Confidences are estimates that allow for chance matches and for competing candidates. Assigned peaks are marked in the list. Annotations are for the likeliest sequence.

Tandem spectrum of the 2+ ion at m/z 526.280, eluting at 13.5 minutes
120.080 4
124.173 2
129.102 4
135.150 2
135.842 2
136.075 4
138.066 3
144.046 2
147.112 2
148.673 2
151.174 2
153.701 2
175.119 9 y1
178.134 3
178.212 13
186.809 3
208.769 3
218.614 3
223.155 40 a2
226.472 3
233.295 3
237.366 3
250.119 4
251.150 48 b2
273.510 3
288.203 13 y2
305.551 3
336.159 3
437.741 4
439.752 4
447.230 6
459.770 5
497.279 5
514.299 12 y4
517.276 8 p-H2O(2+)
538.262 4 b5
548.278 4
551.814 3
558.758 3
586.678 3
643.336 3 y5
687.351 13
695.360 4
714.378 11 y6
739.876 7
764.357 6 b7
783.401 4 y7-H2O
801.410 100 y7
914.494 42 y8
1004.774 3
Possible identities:
#1 HLSAEPELR (99%)
Modified residues: none | Formula: C45H74N14O15 | Calculated monoisotopic mass: 1050.5458 Da | Share of listed intensity explained: 68% | Backbone bonds with an ion: 7 of 8 | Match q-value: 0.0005 | Stretches of unproven order: P6-E7

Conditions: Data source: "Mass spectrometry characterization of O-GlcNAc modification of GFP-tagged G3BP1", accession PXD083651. Organisms in this study: Homo sapiens and Rattus norvegicus. Sample conditions: strain: H9c2; material: cardiomyoblast cells, GFP-Trap eluate gel band; genotype: overexpression of human EGFP-G3BP1 (adenovirus); dose: MOI 50; time: 24 h after transduction; medium: DMEM with 10% fetal bovine serum; extract: GFP-Trap pull-down, in-gel trypsin digest; fraction: gel bands a-b (~79 kDa doublet). Digestion: trypsin. Instrument: Orbitrap Fusion Lumos, HCD.